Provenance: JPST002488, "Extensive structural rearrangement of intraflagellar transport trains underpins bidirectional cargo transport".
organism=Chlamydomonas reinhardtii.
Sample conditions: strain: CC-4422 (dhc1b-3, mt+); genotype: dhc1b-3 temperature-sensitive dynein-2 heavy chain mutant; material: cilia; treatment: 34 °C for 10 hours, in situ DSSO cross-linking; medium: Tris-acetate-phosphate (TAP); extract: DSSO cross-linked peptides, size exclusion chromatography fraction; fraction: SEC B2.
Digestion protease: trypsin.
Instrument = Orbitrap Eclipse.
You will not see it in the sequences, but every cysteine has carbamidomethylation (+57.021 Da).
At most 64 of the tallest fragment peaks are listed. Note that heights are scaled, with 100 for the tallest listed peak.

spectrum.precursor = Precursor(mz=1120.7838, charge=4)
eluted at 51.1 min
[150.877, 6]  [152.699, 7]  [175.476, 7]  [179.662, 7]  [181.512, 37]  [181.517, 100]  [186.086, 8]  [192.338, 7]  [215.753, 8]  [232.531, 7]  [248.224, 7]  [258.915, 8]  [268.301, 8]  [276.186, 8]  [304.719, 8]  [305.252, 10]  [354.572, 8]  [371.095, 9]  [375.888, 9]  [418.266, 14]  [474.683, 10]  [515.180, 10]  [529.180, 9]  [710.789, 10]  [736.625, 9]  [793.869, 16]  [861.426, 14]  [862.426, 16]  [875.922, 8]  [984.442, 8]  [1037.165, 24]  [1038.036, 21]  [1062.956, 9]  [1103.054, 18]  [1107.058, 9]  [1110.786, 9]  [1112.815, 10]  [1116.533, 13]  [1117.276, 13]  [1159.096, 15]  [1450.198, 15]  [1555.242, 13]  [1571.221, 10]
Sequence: FGLDKHYPGQTEPDGEDYNIEPVEEGPRPFFCLLDTGLK (confidence 60%)
Neutral mass: 4479.106 Da
Fragment assignments: 418.27: y4 | 861.43: b7 | 1038.04: y18²⁺ | 1116.53: parent-NH3⁴⁺ | 1159.10: y20²⁺